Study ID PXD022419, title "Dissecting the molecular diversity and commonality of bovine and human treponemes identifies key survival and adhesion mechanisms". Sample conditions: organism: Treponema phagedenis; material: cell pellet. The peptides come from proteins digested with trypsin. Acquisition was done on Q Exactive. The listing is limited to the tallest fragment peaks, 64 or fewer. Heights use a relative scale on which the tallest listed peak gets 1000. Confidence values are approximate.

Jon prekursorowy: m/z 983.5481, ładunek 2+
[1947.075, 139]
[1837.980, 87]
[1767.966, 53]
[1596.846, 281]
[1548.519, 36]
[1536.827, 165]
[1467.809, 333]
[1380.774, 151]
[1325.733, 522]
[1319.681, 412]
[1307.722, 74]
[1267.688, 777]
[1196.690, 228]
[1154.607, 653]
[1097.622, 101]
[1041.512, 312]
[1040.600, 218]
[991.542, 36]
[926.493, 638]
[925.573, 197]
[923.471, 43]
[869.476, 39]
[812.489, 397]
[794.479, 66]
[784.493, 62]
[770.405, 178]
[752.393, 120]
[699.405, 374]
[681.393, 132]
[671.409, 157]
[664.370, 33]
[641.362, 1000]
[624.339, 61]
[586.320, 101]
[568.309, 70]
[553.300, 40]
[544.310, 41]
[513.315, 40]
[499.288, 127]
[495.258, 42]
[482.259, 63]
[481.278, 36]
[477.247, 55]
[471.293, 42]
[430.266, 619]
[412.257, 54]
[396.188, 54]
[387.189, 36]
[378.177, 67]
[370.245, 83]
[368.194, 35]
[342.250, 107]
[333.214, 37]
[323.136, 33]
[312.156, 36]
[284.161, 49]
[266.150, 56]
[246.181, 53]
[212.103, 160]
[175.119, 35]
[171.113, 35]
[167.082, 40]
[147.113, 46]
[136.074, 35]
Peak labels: 147.113 is y(1) +K, 246.181 is y(2) +V, 333.214 is y(3) +S, 430.266 is y(4) +P, 544.310 is y(5) +N, 641.362 is y(6) +P, 770.405 is y(7) +E, 869.476 is y(8) +V, 926.493 is y(9) +G, 1041.512 is y(10) +D, 1154.607 is y(11) +I, 1267.688 is y(12) +I, 1380.774 is y(13) +I, 1467.809 is y(14) +S, 1596.846 is y(15) +E, 1837.980 is y(18) +AGI, 370.245 is b(4), 499.288 is b(5) +E, 586.320 is b(6) +S, 699.405 is b(7) +I, 812.489 is b(8) +I, 925.573 is b(9) +I, 1040.600 is b(10) +D, 1097.622 is b(11) +G, 1196.690 is b(12) +V, 1325.733 is b(13) +E, 1536.827 is b(15) +PN, 412.257 is y(4)-H2O, 624.339 is y(6)-NH3, 752.393 is y(7)-H2O, 481.278 is b(5)-H2O, 482.259 is b(5)-NH3, 568.309 is b(6)-H2O, 681.393 is b(7)-H2O, 794.479 is b(8)-H2O, 1307.722 is b(13)-H2O, 342.250 is a(4), 471.293 is a(5), 671.409 is a(7), 784.493 is a(8), 171.113 is GI internal, 212.103 is PN internal, 266.150 is PSV-H2O internal, 284.161 is PSV internal, 387.189 is GIES internal, 396.188 is PNPS internal, 495.258 is PNPSV internal
Best match: KAGIESIIIDGVEPNPSVK, confident, 99%
Chemical formula: C87H148N22O29
Calculated mass: 1965.0783 Da
Precursor mass error: +1.7 ppm